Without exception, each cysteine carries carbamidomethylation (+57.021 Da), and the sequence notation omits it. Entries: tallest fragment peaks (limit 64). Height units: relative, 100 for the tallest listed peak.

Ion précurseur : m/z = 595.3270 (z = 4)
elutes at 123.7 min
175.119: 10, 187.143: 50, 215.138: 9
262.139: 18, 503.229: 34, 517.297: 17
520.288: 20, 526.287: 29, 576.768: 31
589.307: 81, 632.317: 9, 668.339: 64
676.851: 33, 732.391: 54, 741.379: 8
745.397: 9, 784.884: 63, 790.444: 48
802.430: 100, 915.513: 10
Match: DRPRQPQLADGTKLGLDAALDK
Conf.: 0.90
Elemental formula: C101H172N32O34
Share of listed intensity explained: 55%
Cleavages seen: 7 of 21
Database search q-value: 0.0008
From protein: NADH-quinone oxidoreductase subunit G (nuoG, Q88FH2)
Protein positions: 277-298
Species: Pseudomonas putida
Order not fixed by the main ion series: D1-D10, G11-T12, G15-L16, A18-L20, D21-K22
Peak identities:
262.139 → y2
517.297 → y5
526.287 → b14(3+)
589.307 → b10(2+)
632.317 → y6
668.339 → b12(2+)
732.391 → b13(2+)
802.430 → y8
915.513 → y9

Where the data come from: Sample source (organism): Pseudomonas putida KT2440. Conditions of this sample: strain: PaW85 (KT2440 isogenic); material: whole cells; genotype: rluA deletion; medium: M9 glucose + casamino acids; time: mid-log phase. The protein sample was treated with trypsin for digestion. Acquisition instrument: LTQ Orbitrap XL.